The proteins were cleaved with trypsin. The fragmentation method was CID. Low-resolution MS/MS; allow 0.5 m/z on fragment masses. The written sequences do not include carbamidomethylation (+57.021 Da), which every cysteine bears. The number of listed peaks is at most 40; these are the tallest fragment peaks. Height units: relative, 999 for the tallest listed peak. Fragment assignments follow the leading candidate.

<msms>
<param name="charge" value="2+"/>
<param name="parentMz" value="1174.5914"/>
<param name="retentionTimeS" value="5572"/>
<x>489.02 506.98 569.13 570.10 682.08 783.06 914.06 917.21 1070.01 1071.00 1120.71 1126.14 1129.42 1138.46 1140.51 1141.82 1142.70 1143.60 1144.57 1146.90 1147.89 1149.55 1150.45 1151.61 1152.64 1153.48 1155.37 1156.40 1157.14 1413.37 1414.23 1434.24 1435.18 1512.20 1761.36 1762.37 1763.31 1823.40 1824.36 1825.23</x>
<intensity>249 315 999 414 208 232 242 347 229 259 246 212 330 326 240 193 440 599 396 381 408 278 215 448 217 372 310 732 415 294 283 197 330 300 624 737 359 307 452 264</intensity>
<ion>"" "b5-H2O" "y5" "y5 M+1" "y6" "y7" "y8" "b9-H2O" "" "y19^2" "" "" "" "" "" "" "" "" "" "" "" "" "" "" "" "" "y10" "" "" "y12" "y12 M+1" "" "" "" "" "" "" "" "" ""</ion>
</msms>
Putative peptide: [Gln->pyro-Glu]-QPQSTPLTVEEQIMTIYTGTK
How sure: very likely, 90%
Runners-up: none
Modifications: cyclisation to pyroglutamate on the N-terminus | Molecular formula: C103H166N24O36S | Theoretical neutral mass: 2347.1617 Da | Precursor error: +2.8 ppm | Matched intensity: 27% | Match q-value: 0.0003 | Precursor neutral mass: 2347.168 Da | Residues whose order the peaks leave open: Q1-P2, Q3-V9, Q12-I13, Y17-K21